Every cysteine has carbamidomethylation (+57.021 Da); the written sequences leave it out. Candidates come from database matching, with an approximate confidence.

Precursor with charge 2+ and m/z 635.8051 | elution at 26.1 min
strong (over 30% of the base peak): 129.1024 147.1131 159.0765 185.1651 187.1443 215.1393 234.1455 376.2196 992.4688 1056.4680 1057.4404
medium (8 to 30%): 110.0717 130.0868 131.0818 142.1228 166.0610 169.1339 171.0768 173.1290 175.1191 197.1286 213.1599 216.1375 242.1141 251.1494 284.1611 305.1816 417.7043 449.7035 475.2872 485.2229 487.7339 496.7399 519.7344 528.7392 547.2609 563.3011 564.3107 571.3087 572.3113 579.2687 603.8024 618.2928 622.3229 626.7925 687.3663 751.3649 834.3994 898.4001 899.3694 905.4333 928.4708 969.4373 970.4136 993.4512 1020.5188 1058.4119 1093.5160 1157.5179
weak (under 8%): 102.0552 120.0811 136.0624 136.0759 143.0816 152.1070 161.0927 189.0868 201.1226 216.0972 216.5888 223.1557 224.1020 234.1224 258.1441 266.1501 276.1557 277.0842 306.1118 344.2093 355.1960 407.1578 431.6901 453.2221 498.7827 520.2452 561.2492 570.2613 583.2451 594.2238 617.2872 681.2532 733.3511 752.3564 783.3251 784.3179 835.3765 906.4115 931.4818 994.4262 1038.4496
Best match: ITSAM[Oxidation]EM[Oxidation]VAASK
ID confidence: very strong
Alternative assignments: nothing close
Mods: oxidation on M5 and oxidation on M7
Molecular formula: C51H91N13O20S2
Mass error: +0.9 ppm
Matched intensity: 61%
Observed mass: 1269.596 Da
Residues whose order the peaks leave open: none
Peak identities: 102.0552 -> imm. E, 129.1024 -> y1-H2O, 130.0868 -> y1-NH3, 131.0818 -> internal SA-CO, 143.0816 -> internal AA, 147.1131 -> y1, 159.0765 -> internal SA, 161.0927 -> internal TS-CO, 171.0768 -> internal TS-H2O, 187.1443 -> a2, 189.0868 -> internal TS, 197.1286 -> b2-H2O, 215.1393 -> b2, 216.1375 -> y2-H2O, 234.1455 -> y2, 277.0842 -> internal M[Oxidation]E, 284.1611 -> b3-H2O, 305.1816 -> y3, 306.1118 -> internal SAM[Oxidation], 355.1960 -> b4-H2O, 376.2196 -> y4, 407.1578 -> internal TSAM[Oxidation], 417.7043 -> y8-CH4SO++, 449.7035 -> y8++, 453.2221 -> y9-CH4SO++, 475.2872 -> y5, 485.2229 -> y9++, 496.7399 -> y10-CH4SO++, 519.7344 -> y10-H2O++, 520.2452 -> b5, 528.7392 -> y10++, 547.2609 -> y11-CH4SO++, 570.2613 -> y11-H2O++, 579.2687 -> y11++, 603.8024 -> parent-CH4SO++, 622.3229 -> y6, 687.3663 -> y7-CH4SO, 733.3511 -> y7-H2O, 751.3649 -> y7, 834.3994 -> y8-CH4SO, 898.4001 -> y8, 969.4373 -> y9, 992.4688 -> y10-CH4SO, 1056.4680 -> y10, 1093.5160 -> y11-CH4SO, 1157.5179 -> y11

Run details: Digested with trypsin. The peptide ions were fragmented by HCD; the mass spectrometer was Q Exactive HF-X.